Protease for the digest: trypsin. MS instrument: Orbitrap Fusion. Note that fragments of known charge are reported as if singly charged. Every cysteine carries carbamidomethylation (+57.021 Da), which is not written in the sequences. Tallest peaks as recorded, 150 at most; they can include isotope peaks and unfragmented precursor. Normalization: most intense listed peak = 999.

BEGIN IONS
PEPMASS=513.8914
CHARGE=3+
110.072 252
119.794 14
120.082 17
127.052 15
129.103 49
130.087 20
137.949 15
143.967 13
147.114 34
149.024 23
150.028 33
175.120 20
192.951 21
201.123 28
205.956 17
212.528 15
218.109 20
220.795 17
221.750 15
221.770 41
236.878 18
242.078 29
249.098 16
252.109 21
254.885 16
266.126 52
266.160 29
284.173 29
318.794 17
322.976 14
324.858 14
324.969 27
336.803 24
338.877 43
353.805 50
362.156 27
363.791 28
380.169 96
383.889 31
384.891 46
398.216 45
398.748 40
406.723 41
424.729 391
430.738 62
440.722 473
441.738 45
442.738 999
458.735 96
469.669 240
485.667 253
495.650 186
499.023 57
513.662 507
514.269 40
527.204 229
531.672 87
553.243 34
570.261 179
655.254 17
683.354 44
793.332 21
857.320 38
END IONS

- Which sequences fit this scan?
  HQNM(ox)AGSDIGDNHK
Probability: 0.99

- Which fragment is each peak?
  * 110.07 = immonium H
* 129.10 = y1-H2O
* 130.09 = y1-NH3
* 147.11 = y1
* 249.10 = b2-NH3
* 266.13 = b2
* 266.16 = y2-H2O
* 284.17 = y2
* 362.16 = b3-H2O
* 380.17 = b3
* 398.22 = y3
* 527.20 = b4
* 553.24 = y5-NH3
* 570.26 = y5
* 683.35 = y6
* 857.32 = b8

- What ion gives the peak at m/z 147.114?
  m/z 147.114 = y1; the last residue (K), charge 1+.

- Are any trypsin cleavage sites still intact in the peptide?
  There are none.